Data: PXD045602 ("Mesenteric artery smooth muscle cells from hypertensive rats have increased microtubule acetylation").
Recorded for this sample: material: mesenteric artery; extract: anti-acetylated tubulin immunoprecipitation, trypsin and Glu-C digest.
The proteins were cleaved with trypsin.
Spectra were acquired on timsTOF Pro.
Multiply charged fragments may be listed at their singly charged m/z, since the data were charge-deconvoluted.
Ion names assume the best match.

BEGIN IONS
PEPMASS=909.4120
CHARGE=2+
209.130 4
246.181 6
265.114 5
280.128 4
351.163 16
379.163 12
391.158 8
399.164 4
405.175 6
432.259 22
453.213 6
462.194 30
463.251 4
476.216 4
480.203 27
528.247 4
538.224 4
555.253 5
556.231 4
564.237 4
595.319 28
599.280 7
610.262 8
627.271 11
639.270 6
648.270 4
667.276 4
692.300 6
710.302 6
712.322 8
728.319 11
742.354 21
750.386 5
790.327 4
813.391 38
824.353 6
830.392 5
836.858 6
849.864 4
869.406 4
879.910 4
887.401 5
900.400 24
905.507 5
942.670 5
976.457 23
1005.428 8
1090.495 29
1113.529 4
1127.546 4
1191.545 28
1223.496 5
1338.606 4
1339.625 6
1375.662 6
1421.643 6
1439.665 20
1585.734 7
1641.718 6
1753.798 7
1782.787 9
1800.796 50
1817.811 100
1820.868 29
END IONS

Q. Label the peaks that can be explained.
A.
- 246.181: y(2) +VK
- 432.259: y(3) +W
- 595.319: y(4) +Y
- 742.354: y(5) +M[Oxidation]
- 813.391: y(6) +A
- 976.457: y(7) +Y
- 1090.495: y(8) +N
- 1191.545: y(9) +T
- 1338.606: y(10) +F
- 1439.665: y(11) +T
- 379.163: b(4)
- 480.203: b(5) +T
- 627.271: b(6) +F
- 728.319: b(7) +T
- 1005.428: b(9) +NY
- 1223.496: b(11) +AM[Oxidation]
- 1127.546: y(9)-CH4SO
- 1375.662: y(11)-CH4SO
- 1421.643: y(11)-H2O
- 1641.718: y(13)-H2O
- 462.194: b(5)-H2O
- 710.302: b(7)-H2O
- 824.353: b(8)-H2O
- 351.163: a(4)
- 599.280: a(6)
- 900.400: p-H2O²⁺
- 1817.811: p
- 265.114: internal-YT

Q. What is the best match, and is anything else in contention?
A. ASGYTFTNYAM[Oxidation]YWVK
Reliability: very strong
Not ruled out: none